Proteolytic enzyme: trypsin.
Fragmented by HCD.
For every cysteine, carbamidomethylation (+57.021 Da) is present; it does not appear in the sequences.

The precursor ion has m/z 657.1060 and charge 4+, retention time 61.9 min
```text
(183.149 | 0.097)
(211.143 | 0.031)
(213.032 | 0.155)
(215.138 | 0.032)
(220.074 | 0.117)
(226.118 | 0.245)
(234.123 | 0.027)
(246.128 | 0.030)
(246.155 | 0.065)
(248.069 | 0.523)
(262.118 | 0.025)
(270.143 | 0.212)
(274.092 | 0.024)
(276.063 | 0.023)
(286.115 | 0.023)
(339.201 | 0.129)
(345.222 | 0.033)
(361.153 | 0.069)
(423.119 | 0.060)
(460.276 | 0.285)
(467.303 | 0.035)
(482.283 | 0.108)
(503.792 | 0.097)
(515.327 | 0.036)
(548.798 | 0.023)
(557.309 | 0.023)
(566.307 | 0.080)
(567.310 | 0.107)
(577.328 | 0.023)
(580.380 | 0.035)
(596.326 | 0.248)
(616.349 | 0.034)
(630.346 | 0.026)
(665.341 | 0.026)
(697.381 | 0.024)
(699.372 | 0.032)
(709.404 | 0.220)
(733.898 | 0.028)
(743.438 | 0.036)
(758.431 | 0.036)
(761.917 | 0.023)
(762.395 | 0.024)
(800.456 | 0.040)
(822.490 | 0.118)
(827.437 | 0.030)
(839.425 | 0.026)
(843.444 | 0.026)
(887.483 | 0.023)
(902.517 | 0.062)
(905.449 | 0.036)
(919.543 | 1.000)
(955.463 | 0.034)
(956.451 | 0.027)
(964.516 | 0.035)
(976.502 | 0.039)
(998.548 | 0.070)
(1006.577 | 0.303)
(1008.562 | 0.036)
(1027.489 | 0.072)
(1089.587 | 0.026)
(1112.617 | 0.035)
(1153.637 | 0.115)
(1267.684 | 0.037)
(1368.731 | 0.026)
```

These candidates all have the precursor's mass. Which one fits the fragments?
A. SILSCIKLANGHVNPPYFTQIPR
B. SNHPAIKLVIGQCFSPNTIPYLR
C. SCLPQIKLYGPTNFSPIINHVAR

Selected: C, SCLPQIKLYGPTNFSPIINHVAR.

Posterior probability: 99%
Assigned peaks: 183.149 = internal LP-CO | 211.143 = internal LP | 220.074 = a2 | 226.118 = internal PQ | 234.123 = internal NF-CO | 246.155 = y2 | 248.069 = b2 | 262.118 = internal NF | 339.201 = internal LPQ | 345.222 = y3 | 361.153 = b3 | 460.276 = y8^2+ | 482.283 = y4 | 503.792 = y9^2+ | 577.328 = y10^2+ | 580.380 = internal PQIKL | 596.326 = y5 | 709.404 = y6 | 743.438 = internal PQIKLY | 761.917 = y14^2+ | 822.490 = y7 | 827.437 = b7 | 843.444 = y15^2+ | 902.517 = y8-NH3 | 919.543 = y8 | 1006.577 = y9 | 1153.637 = y10 | 1267.684 = y11 | 1368.731 = y12